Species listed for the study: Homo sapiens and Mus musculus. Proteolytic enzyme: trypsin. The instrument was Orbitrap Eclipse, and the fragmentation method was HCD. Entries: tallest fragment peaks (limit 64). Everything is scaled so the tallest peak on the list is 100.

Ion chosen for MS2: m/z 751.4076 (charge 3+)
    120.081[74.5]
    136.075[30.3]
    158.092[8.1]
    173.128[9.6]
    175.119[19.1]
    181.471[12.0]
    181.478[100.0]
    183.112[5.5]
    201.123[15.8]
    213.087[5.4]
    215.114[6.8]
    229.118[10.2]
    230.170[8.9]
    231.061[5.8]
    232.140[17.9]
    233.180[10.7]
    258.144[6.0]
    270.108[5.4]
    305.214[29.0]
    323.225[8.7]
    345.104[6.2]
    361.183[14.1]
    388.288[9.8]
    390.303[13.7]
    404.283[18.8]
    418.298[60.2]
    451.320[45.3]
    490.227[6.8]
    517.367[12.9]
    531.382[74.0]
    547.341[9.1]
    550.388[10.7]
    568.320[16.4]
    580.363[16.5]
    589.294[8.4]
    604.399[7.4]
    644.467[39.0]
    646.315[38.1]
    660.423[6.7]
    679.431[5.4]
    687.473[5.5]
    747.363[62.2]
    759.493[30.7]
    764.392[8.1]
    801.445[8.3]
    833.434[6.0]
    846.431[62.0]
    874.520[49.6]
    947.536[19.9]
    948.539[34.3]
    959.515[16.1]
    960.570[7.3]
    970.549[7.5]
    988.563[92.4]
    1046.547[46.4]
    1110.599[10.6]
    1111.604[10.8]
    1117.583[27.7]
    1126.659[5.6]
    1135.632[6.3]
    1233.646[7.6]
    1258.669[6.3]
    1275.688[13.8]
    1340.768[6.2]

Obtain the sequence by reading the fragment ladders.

The precursor has m/z 751.4076 and charge 3+, which gives a neutral mass of 2251.201 Da.

Reading the y ions from the C-terminus, with water plus a proton (19.018) as the start:
y1 175.119: +156.101 = R
y2 232.140: +57.021 = G
y3 361.183: +129.043 = E
y4 490.227: +129.044 = E
y5 589.294: +99.067 = V
y6 646.315: +57.021 = G
y7 747.363: +101.048 = T
y8 846.431: +99.068 = V
y9 959.515: +113.084 = L/I
y10 1046.547: +87.032 = S
y11 1117.583: +71.036 = A
Delta (MH+ - last y): 1134.63 = an open gap

b series, N-terminal end first, starting from the mass of a proton (1.007):
b1 418.298: +417.291 = L/I with the terminal +304.21
b2 531.382: +113.084 = L/I
b3 644.467: +113.085 = L/I
b4 759.493: +115.026 = D
b5 874.520: +115.027 = D
b6 988.563: +114.043 = N
b7 1135.632: +147.069 = F

Spectrum assigned to [+304.2071]-ILLDDNFASIVTGVEEGR (calc. 2251.202 Da). The masses do not tell L from I, so that choice is not read from the ladders.

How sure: 0.99
Peak assignments:
- b6, 988.56
- Imm-F, 120.08
- b2, 531.38
- y7, 747.36
- y8, 846.43
- b1, 418.30
- b5, 874.52
- y10, 1046.55
- b3, 644.47
- y6, 646.32
- b4, 759.49
- intact tag, 305.21
- y11, 1117.58
- y1, 175.12
- y2, 232.14
- y9, 959.52
- SI internal, 201.12
- y3, 361.18
- b9-H2O, 1275.69
- a1, 390.30
- LD internal, 229.12
- SI-CO internal, 173.13
- y5, 589.29
- y1-NH3, 158.09
- b6-H2O, 970.55
- a6, 960.57
- y2-NH3, 215.11
- y4, 490.23
- b7, 1135.63
- DDN internal, 345.10
- VTG internal, 258.14
- DD internal, 231.06
- SI-H2O internal, 183.11